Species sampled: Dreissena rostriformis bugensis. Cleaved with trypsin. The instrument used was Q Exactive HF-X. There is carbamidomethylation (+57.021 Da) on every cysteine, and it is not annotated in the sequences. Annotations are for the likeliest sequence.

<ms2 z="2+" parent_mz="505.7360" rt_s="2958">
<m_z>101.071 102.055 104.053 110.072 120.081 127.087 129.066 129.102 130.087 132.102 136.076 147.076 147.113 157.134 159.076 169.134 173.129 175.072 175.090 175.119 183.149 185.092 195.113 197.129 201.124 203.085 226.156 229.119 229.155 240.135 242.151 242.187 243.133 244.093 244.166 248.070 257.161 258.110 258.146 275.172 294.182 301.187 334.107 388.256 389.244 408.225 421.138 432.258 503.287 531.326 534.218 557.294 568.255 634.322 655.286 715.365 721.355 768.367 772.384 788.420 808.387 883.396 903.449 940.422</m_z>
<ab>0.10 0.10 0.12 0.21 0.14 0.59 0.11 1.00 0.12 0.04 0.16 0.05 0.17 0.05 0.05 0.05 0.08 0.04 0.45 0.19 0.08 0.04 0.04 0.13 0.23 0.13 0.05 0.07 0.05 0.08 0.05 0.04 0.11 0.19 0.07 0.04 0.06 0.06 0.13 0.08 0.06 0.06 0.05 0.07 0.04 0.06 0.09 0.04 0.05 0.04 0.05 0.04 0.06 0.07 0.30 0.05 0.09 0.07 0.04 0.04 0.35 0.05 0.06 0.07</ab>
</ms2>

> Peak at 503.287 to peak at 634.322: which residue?
They sit 131.035 apart, and that matches methionine (M) (residue mass 131.040).

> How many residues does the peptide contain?
9 residues long.

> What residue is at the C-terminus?
Lysine, written K.

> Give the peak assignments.
147.113	y1
275.172	y2
388.256	y3
503.287	y4
634.322	y5
721.355	y6
808.387	y7
203.085	b2
129.102	y1-H2O
130.087	y1-NH3
257.161	y2-H2O
258.146	y2-NH3
175.090	a2
334.107	int SMD
421.138	int SSMD
101.071	immonium Q
104.053	immonium M

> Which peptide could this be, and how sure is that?
AMSSMDLQK (99%)

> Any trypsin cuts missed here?
There are none.

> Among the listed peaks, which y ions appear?
y1, y2, y3, y4, y5, y6 and y7.